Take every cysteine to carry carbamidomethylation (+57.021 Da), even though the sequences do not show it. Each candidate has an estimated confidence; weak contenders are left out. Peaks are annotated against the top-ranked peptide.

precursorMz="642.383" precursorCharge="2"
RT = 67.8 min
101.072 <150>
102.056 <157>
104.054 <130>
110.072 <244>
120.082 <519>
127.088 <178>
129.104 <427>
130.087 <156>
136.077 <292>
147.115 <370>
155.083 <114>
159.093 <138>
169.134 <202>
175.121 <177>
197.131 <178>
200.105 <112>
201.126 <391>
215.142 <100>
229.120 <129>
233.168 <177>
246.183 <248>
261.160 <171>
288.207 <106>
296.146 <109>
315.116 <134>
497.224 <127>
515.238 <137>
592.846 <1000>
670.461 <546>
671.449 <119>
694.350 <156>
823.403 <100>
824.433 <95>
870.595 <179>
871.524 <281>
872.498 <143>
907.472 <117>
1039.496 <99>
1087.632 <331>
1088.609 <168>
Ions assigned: 129.10: y1-H2O | 130.09: y1-NH3 | 147.12: y1 | 169.13: a2 | 197.13: b2 | 246.18: y2 | 315.12: PGC internal | 515.24: PGCSI internal | 592.85: y11++ | 670.46: y6 | 1087.63: y10
Match: VPGCSIPLTIVK
Certainty: 99%
Calculated monoisotopic mass: 1282.7319 Da | Explained intensity: 43% | Bond coverage: 5 of 11 | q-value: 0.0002 | Protein: Arginine--tRNA ligase, cytoplasmic (RARS1, P54136) | Peptide ends: one end was not made by the enzyme | Order not shown by the fragments: G3-I6, P7-I10

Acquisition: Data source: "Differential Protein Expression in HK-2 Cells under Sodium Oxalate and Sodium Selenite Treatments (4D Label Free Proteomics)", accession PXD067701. The specimen is from Homo sapiens. Experimental condition: strain: HK-2; material: cells; treatment: sodium oxalate. The proteins had been digested by trypsin. Instrument: Q Exactive, HCD.